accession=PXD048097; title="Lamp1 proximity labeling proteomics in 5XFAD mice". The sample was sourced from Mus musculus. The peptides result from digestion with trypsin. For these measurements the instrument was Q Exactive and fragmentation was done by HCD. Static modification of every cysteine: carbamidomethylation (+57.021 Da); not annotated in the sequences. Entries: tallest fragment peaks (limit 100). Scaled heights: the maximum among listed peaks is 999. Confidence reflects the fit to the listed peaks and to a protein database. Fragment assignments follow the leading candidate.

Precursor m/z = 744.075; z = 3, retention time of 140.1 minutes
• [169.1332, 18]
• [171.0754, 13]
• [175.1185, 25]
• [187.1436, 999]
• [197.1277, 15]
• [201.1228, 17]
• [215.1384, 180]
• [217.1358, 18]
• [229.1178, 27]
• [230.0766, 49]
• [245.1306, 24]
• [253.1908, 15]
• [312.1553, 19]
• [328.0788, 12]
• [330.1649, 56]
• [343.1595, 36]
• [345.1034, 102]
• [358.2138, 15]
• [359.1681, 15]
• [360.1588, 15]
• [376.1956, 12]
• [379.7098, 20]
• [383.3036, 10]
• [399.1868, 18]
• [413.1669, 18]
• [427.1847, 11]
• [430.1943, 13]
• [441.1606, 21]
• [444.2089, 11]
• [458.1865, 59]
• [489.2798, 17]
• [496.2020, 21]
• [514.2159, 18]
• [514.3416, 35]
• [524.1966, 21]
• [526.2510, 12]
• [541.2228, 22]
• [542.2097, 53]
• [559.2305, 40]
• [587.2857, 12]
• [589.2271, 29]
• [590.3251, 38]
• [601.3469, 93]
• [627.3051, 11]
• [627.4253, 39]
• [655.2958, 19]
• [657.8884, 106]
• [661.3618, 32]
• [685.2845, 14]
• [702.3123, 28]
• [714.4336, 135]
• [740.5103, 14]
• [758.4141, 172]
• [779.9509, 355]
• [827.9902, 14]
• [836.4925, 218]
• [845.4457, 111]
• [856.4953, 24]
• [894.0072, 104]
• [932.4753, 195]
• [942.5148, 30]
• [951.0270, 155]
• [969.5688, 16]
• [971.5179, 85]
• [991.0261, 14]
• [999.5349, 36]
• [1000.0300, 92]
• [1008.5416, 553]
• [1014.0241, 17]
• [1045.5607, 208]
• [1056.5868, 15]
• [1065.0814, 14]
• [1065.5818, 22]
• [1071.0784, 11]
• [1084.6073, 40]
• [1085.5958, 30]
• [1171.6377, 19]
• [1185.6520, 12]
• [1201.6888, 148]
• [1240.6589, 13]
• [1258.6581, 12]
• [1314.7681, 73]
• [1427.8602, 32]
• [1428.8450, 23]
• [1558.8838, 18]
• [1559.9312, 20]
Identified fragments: 175.12 y1; 187.14 a2; 197.13 b2-H2O; 201.12 internal LS; 215.14 b2; 217.14 internal IM-CO; 229.12 internal LD; 230.08 internal DN; 245.13 internal IM; 312.16 b3-H2O; 330.16 b3; 343.16 internal LDN; 345.10 internal DND; 358.21 internal IML; 360.16 internal DIM; 427.18 b4-NH3; 444.21 b4; 458.19 internal LDND; 541.22 b5-H2O; 542.21 b5-NH3; 559.23 b5; 601.35 y11 2+; 655.30 b6-NH3; 657.89 y12 2+; 714.43 y13 2+; 779.95 y14 2+; 836.49 y15 2+; 894.01 y16 2+; 951.03 y17 2+; 999.53 y18-H2O 2+; 1000.03 y18-NH3 2+; 1008.54 y18 2+; 1065.08 y19 2+; 1065.58 y19 2+ M+1; 1201.69 y11; 1314.77 y12; 1427.86 y13; 1558.88 y14
Rank 1: TLDNDIMLIKLSSP[Oxidation]VTLNAR
Match probability: 0.99
Elemental formula: C96H168N26O32S
Calculated mass: 2229.2039 Da
Cleavages seen: 10 of 19